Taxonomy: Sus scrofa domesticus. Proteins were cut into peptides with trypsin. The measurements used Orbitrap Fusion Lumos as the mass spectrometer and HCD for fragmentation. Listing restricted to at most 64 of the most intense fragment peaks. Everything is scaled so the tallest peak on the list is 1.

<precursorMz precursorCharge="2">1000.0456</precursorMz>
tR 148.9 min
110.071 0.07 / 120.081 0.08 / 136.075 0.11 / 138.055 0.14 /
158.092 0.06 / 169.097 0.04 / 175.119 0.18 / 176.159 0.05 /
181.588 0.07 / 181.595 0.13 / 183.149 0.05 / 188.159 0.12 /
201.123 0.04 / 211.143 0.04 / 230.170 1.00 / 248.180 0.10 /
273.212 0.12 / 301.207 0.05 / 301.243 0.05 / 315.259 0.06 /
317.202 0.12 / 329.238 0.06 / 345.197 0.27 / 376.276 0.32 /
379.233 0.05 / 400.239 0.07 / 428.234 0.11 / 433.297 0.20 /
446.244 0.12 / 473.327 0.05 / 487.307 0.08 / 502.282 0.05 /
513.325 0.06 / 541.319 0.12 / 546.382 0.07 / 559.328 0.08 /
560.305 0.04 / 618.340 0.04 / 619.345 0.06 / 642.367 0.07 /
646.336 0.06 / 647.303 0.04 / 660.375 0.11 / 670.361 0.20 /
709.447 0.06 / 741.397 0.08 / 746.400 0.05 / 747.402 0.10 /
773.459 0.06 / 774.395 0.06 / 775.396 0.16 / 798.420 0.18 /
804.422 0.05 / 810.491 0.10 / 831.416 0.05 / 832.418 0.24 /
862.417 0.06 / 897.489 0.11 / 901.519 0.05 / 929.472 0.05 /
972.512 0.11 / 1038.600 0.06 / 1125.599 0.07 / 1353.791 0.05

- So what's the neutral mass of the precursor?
  The calculation (m/z − 1.00728) × 2 returns 1998.077 Da.

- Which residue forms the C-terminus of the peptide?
  K = lysine.

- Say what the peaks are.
  136.075 -> immonium Y; 230.170 -> whole tag; 317.202 -> a1; 345.197 -> b1; 376.276 -> y1; 428.234 -> b2-CH4SO; 433.297 -> y2; 541.319 -> b3-CH4SO; 546.382 -> y3; 670.361 -> b4-CH4SO; 709.447 -> y4; 741.397 -> b5-CH4SO; 798.420 -> b6-CH4SO; 810.491 -> y5; 862.417 -> b6; 897.489 -> b7-CH4SO; 1038.600 -> y7; 1125.599 -> b9-CH4SO

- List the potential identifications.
  (+229.16)-DM(+15.99)LEAGVLDTYLGK(+229.16), probability 0.99